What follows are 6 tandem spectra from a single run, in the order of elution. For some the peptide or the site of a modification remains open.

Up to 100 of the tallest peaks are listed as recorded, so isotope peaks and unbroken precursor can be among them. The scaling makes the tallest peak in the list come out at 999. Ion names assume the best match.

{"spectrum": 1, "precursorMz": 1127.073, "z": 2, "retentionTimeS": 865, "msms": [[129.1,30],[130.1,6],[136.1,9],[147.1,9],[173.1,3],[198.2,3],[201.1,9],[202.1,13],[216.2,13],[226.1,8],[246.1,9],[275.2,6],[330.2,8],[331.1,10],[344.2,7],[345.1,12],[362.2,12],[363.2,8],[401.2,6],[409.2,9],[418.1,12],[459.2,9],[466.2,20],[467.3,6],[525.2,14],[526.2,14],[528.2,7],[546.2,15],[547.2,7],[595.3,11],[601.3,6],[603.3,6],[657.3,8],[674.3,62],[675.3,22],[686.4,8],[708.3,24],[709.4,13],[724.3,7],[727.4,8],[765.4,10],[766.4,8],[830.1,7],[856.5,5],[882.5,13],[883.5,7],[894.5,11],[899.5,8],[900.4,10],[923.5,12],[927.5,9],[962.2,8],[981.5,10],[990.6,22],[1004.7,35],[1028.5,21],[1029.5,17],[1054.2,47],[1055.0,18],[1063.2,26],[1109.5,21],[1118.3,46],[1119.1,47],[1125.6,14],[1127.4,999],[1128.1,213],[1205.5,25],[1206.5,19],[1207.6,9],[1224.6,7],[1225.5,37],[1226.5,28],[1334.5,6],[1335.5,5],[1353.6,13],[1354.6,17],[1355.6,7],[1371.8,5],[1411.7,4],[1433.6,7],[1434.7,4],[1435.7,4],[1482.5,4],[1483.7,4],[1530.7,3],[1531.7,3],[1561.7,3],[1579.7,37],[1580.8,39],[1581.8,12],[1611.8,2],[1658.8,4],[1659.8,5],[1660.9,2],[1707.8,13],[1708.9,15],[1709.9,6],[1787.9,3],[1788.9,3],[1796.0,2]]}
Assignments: 129.1: y(1)-H2O, 136.1: immonium Y, 147.1: y(1), 226.1: b(2)-NH3, 246.1: y(2), 330.2: b(3), 409.2: y(3), 459.2: b(4), 466.2: y(4), 467.3: y(4) 13C, 528.2: b(5)-H2O, 546.2: b(5), 595.3: y(5), 657.3: b(6)-NH3, 674.3: b(6), 675.3: b(6) 13C, 724.3: y(6), 882.5: b(8)-NH3, 883.5: b(8)-NH3 13C, 899.5: b(8), 1028.5: b(9), 1029.5: b(9) 13C, 1334.5: y(12)-H2O
Rank 1: KNSESKPKEPAFSPEEGYVK selected as M+2 - 99%
Organism: Mus musculus

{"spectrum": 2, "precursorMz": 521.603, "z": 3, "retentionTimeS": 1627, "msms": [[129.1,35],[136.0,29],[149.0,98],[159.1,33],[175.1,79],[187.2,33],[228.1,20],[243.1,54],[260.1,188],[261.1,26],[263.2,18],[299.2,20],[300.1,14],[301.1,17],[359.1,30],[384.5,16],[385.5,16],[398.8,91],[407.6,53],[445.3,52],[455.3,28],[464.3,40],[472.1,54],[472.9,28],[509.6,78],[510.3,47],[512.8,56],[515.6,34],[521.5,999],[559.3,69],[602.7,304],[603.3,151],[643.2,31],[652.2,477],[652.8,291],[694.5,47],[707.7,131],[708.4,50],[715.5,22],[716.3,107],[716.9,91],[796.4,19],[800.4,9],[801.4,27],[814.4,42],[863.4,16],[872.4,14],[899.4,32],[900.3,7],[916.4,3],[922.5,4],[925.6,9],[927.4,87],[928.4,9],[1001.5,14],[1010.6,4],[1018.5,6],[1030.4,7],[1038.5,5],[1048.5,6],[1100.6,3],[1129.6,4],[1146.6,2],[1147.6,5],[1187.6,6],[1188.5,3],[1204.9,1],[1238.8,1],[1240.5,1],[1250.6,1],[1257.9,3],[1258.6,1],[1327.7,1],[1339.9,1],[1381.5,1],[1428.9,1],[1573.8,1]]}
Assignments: 129.1: y(1)-H2O, 243.1: y(2)-NH3, 260.1: y(2) or b(3), 445.3: y(4), 472.1: b(9)²⁺, 515.6: b(10)²⁺, 559.3: b(11)²⁺, 652.2: y(12)²⁺ or b(13)²⁺, 708.4: b(14)²⁺, 716.3: y(7), 1001.5: y(9), 1030.4: b(10)
Rank 1: GDSTSLREPSSANLK selected as M+1 - 90%
Organism: Mus musculus

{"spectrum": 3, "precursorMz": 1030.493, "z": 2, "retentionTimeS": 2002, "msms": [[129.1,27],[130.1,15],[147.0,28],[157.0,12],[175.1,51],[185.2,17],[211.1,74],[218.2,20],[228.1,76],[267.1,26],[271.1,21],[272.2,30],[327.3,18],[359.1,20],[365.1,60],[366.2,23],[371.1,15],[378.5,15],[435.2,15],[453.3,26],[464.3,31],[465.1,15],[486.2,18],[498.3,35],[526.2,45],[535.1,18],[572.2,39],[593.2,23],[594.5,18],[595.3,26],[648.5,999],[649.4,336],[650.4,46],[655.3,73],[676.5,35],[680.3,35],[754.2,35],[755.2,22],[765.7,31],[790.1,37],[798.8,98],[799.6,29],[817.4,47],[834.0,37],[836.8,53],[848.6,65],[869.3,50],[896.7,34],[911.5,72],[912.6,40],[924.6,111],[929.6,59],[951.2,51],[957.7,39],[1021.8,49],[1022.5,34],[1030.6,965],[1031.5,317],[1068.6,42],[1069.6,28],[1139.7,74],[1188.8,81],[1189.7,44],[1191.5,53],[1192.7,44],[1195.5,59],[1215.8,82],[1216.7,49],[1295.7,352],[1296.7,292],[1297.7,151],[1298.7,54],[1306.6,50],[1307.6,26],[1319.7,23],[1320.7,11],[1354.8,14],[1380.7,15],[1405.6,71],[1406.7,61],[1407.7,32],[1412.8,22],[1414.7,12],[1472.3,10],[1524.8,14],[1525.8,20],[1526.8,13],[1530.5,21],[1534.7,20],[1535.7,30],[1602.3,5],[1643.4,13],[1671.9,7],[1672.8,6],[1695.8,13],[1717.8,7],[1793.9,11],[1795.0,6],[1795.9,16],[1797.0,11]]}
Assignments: 129.1: y(1)-H2O, 147.0: y(1), 175.1: a(2), 365.1: y(3), 464.3: y(4), 498.3: a(5), 526.2: b(5), 593.2: y(5), 655.3: b(6), 680.3: y(6), 754.2: b(7), 755.2: b(7) 13C, 798.8: b(14)²⁺, 817.4: y(7), 869.3: b(8), 929.6: y(16)²⁺, 1191.5: y(10), 1192.7: y(10) 13C, 1306.6: y(11), 1307.6: y(11) 13C, 1405.6: y(12), 1406.7: y(12) 13C
Rank 1: TTGEHEVN[Deamidated]FQVHSEVFAK - 95%

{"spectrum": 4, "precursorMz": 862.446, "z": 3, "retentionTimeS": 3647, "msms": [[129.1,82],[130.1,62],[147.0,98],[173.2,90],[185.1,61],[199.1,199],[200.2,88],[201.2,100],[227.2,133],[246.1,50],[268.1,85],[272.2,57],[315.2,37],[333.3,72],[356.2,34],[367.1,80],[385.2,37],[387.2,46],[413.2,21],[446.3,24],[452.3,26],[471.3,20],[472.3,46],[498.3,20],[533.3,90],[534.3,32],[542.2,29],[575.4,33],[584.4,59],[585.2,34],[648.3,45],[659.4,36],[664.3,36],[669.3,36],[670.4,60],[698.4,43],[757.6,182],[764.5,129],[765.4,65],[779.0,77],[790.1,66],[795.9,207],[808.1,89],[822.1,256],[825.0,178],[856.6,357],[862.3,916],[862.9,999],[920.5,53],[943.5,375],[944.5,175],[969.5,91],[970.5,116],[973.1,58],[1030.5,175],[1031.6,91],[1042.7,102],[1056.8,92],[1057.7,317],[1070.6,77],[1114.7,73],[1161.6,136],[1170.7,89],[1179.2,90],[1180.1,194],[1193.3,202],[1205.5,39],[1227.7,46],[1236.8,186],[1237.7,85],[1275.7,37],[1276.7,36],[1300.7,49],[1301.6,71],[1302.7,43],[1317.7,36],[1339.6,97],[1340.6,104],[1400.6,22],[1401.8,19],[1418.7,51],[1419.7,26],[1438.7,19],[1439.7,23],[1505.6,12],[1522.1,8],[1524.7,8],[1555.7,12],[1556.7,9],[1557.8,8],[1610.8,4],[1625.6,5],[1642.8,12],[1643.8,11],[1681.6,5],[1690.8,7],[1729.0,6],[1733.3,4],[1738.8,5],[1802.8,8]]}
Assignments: 129.1: y(1)-H2O, 147.0: y(1), 173.2: a(2), 201.2: b(2), 246.1: y(2), 315.2: y(3)-H2O, 333.3: y(3), 356.2: b(4)-NH3, 446.3: y(4), 533.3: y(5), 534.3: y(5) 13C, 542.2: b(6)-NH3, 584.4: y(11)²⁺, 648.3: y(6), 659.4: b(12)²⁺, 757.6: y(21)³⁺, 795.9: y(22)³⁺, 822.1: y(15)²⁺ or b(15)²⁺, 825.0: y(23)³⁺, 856.6: prec-H2O³⁺, 920.5: b(17)²⁺, 943.5: b(9) or y(9), 969.5: b(18)²⁺, 1030.5: y(10), 1031.6: y(10) 13C, 1042.7: y(19)²⁺, 1070.6: b(20)²⁺, 1161.6: a(11) or b(22)-H2O²⁺, 1170.7: b(22)²⁺, 1193.3: y(22)²⁺, 1227.7: y(23)-H2O²⁺, 1236.8: y(23)²⁺, 1317.7: b(12), 1400.6: b(13)-H2O, 1401.8: b(13)-H2O 13C, 1418.7: b(13), 1419.7: b(13) 13C, 1555.7: b(14), 1556.7: b(14) 13C, 1642.8: b(15), 1643.8: b(15) 13C
Rank 1: ISN[Deamidated]GEGVERVFQTHSPVVDSISVK - 90%

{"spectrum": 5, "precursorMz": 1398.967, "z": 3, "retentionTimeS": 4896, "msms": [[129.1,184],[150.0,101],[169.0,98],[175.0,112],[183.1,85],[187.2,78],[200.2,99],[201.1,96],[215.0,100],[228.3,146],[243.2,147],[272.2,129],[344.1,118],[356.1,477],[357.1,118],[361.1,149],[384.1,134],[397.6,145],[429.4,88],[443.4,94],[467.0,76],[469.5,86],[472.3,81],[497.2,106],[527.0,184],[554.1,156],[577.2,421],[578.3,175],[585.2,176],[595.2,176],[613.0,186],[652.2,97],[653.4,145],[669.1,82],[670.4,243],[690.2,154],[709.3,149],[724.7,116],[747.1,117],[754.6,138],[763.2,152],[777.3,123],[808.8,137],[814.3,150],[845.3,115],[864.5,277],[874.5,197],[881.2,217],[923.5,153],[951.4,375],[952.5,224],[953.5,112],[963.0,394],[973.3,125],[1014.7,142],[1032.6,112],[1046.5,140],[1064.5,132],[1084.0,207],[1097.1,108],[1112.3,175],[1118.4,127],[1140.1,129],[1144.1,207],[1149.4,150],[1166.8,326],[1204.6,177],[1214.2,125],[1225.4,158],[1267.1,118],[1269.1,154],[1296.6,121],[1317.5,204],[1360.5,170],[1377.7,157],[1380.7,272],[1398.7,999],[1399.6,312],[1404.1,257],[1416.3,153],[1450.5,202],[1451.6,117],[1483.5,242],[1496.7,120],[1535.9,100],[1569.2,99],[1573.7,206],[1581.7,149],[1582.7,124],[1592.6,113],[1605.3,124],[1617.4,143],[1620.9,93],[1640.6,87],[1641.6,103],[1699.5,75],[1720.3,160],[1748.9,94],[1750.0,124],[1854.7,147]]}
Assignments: 175.0: y(1), 200.2: a(2), 344.1: y(2)-NH3, 356.1: b(3), 357.1: b(3) 13C, 361.1: y(2), 472.3: y(3)-H2O, 577.2: y(4), 578.3: y(4) 13C, 670.4: b(6), 690.2: y(5), 777.3: y(6), 864.5: y(7), 951.4: y(8), 952.5: y(8) 13C, 1046.5: y(9)-H2O, 1064.5: y(9), 1377.7: b(12)-H2O, 1581.7: y(14), 1582.7: y(14) 13C
Rank 1: LNQLSNQVDNLRLADNDSDGSPMDSDGEELSSSISEWR selected as M+1 - 45% or LNQLSNQVDNLRLADN[Deamidated]DSDGSPMDSDGEELSSSISEWR - 20% or LNQLSNQVDN[Deamidated]LRLADNDSDGSPMDSDGEELSSSISEWR - 5%

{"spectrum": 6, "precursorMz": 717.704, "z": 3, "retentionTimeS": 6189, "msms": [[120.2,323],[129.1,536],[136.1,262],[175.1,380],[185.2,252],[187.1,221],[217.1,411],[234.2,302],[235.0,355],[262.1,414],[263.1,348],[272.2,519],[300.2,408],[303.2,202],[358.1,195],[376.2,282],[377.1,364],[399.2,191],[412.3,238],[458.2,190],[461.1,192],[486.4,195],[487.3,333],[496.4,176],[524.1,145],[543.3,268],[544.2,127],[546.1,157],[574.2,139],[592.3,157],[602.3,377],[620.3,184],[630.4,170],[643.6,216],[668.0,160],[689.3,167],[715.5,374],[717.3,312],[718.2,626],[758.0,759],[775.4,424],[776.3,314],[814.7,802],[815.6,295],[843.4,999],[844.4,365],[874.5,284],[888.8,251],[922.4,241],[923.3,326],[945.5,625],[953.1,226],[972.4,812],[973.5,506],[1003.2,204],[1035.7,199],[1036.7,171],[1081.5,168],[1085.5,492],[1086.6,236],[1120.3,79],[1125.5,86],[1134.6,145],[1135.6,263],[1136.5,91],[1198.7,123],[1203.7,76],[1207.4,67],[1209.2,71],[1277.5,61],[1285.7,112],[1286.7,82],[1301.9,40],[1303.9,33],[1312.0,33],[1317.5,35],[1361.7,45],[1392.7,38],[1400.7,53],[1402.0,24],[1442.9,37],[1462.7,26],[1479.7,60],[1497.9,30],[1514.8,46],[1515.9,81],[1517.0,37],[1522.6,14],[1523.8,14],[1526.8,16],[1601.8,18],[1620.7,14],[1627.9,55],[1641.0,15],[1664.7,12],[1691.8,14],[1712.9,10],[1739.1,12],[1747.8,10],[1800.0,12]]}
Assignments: 120.2: immonium F, 175.1: y(1), 234.2: a(2), 262.1: b(2), 303.2: y(2), 358.1: y(6)²⁺, 376.2: b(6)²⁺, 377.1: b(3), 399.2: y(3)-NH3, 487.3: y(4), 524.1: b(4), 543.3: y(10)²⁺ or y(15)³⁺, 592.3: y(16)³⁺, 602.3: y(5), 643.6: y(12)²⁺, 715.5: y(6), 758.0: y(14)²⁺, 775.4: b(14)²⁺, 814.7: y(15)²⁺, 843.4: y(8), 844.4: y(8) 13C, 945.5: y(17)²⁺, 972.4: y(9), 973.5: y(9) 13C, 1085.5: y(10), 1086.6: y(10) 13C, 1198.7: y(11), 1285.7: y(12), 1286.7: y(12) 13C, 1400.7: y(13), 1514.8: y(14), 1627.9: y(15), 1664.7: b(15)
Rank 1: FNN[Deamidated]FINDSLLEGAIDALKR - 70% or FN[Deamidated]NFINDSLLEGAIDALKR - 20%
Localization is not certain.

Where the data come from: The protease used was trypsin. Acquisition: HCD on Orbitrap Fusion. Expect fragment mass errors of up to 0.5 m/z.